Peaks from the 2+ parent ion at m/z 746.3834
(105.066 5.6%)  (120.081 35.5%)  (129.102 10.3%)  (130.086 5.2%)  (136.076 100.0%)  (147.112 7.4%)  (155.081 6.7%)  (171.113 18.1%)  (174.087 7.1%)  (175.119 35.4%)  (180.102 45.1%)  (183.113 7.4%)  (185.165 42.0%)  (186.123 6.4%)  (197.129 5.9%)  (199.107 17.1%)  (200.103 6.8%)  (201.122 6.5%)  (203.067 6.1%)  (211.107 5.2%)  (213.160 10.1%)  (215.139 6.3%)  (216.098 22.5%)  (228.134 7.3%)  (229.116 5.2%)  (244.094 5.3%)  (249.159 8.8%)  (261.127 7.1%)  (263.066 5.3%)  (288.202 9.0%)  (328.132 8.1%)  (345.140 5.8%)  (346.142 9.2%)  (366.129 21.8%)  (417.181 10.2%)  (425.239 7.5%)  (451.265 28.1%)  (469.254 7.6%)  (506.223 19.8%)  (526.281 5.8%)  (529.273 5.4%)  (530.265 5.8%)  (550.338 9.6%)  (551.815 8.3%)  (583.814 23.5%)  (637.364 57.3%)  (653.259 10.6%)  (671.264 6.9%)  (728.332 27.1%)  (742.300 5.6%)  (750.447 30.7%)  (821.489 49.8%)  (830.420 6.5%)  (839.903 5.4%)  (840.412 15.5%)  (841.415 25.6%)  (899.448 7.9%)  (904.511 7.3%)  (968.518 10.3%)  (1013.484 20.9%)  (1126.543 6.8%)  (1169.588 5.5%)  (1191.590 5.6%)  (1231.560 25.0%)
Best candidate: (-17.03)-QVDPTM(+15.99)ALSVYLR
Estimated probability: 90%
Modified residues: cyclisation to pyroglutamate on the N-terminus and oxidation on M6 | Formula: C66H106N16O21S | Error: +5.6 ppm | Share of listed intensity explained: 51% | Protein match: Clathrin heavy chain (TRIADDRAFT_51044, B3SAN9) | Order not fixed by the main ion series: Q1-V2, P4-T5
Peaks accounted for:
mz,ion
136.08,Imm-Y
171.11,int(PT-CO)
175.12,y(1)+
183.11,a(2)+
199.11,int(PT)
201.12,int(LS)
211.11,b(2)+
288.20,y(2)+
328.13,int(PTM(+15.99)-H2O)
346.14,int(PTM(+15.99))
417.18,int(PTM(+15.99)A)
451.27,y(3)+
506.22,b(5)-H2O+
526.28,y(9)-H2O++
530.27,int(PTM(+15.99)AL)
550.34,y(4)+
551.82,y(10)-CH4SO++
583.81,y(10)++
637.36,y(5)+
653.26,b(6)-H2O+
671.26,b(6)+
742.30,b(7)+
750.45,y(6)+
821.49,y(7)+
968.52,y(8)+

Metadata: The sample originates from Trichoplax sp. H2. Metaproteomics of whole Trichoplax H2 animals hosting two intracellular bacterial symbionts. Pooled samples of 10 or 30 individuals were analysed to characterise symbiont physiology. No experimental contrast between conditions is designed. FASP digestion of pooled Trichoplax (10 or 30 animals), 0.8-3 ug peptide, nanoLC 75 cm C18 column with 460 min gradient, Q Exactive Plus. Conditions of this sample: material: whole animals. Proteolysis: trypsin. Peptide fragmentation: HCD.